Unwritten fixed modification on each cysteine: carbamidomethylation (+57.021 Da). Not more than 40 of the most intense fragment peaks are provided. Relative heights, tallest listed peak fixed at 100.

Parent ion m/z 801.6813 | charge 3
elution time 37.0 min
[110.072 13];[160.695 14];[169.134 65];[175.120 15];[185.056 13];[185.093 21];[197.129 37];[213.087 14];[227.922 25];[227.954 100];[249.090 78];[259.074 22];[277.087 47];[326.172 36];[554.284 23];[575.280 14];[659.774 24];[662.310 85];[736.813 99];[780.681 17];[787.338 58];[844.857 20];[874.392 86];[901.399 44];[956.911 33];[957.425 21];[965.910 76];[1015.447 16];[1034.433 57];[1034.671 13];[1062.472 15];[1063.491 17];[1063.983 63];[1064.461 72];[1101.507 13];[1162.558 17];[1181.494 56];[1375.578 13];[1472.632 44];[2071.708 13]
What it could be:
1) M(ox)EPVELDTPGHFCPDSPESSR	almost certain
Mods: oxidation on M1; Formula: C100H151N27O38S2; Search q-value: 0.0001; Protein match: Ankyrin repeat domain 34A (Ankrd34a, B2RW11); Taxon: Mus musculus; Precursor neutral mass: 2402.022 Da; Residues the ladder does not order: M1-E2, P14-D15, P17-S20
Marked peaks: 175.12 is y1 +R, 575.28 is y5, 662.31 is y6 +S, 874.39 is y8 +PD, 1034.43 is y9 +C, 1181.49 is y10 +F, 659.77 is y11++ +H, 1375.58 is y12 +G, 1472.63 is y13 +P, 736.81 is y13++, 787.34 is y14++ +T, 844.86 is y15++ +D, 901.40 is y16++ +L, 965.91 is y17++ +E, 1015.45 is y18++ +V, 1063.98 is y19++ +P, 277.09 is b2 +M(ox)E, 956.91 is y17-H2O++, 213.09 is b2-CH4SO, 259.07 is b2-H2O, 249.09 is a2, 169.13 is internal-PV-CO, 185.09 is internal-SP, 197.13 is internal-PV, 326.17 is internal-EPV, 554.28 is internal-PVELD, 110.07 is immonium H

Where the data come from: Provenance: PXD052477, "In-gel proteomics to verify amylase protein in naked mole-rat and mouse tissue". Species listed for the study: Mus musculus and Heterocephalus glaber. Sample details: extract: in-gel tryptic digest. Enzymatic digestion was performed using trypsin. The fragmentation method was HCD, and the measurements were made on Orbitrap Exploris 480.